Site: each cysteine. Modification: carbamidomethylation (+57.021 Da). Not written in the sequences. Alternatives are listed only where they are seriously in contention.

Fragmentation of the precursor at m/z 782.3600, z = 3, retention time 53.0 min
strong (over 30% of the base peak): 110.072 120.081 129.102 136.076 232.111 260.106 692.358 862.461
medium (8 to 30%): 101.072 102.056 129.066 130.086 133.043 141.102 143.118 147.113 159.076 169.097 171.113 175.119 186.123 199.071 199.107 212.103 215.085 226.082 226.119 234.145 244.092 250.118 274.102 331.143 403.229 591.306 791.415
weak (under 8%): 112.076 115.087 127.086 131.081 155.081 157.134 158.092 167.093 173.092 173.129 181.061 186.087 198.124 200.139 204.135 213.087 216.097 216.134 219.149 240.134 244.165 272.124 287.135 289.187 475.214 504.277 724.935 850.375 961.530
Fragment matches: {"147.113": "y1 +K", "289.187": "y3 +AA", "403.229": "y4 +N", "504.277": "y5 +T", "591.306": "y6 +S", "692.358": "y7 +T", "862.461": "y9 +AV", "961.530": "y10 +V", "260.106": "b2 +CV", "331.143": "b3 +A", "129.102": "y1-H2O", "130.086": "y1-NH3", "200.139": "y2-H2O", "133.043": "a1", "232.111": "a2", "131.081": "int. AS-CO", "143.118": "int. VA-CO", "158.092": "int. NA-CO", "159.076": "int. AS", "171.113": "int. VA", "186.087": "int. NA", "186.123": "int. GK", "216.097": "int. TN", "226.082": "int. EN-H2O", "244.092": "int. EN", "287.135": "int. TNA", "102.056": "imm. E", "120.081": "imm. F"}
Rank 1: CVASGKM(+15.99)DENEFVAVTSTNAAK (confident)
PTMs: oxidation on M7
Chemical formula: C96H157N27O37S2
Precursor mass error: -4.0 ppm
Explained intensity: 63%
Bond coverage: 10 of 21
Precursor neutral mass: 2344.058 Da
Order not fixed by the main ion series: C1-V2, S4-F12, A14-V15

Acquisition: Species: Homo sapiens. Conditions of this sample: strain: HUVEC (primary human umbilical vein endothelial cells); material: endothelial cells; extract: cytoplasmic protein fraction; treatment: untreated control; method: Q Exactive, data-dependent acquisition, label-free. Proteolytic enzyme: trypsin. Fragmentation used: HCD.